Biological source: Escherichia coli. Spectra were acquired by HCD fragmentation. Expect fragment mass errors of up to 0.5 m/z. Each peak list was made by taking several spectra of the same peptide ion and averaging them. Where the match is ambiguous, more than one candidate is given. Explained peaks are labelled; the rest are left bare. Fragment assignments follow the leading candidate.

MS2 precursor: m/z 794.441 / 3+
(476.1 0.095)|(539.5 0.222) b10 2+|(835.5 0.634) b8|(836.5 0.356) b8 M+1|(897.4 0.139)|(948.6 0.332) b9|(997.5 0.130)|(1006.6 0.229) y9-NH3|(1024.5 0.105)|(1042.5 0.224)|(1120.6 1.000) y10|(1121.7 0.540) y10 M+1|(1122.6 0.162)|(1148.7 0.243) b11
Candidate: EHLALSALLEALPEPVL[Label:13C(6)]SVDMK (low)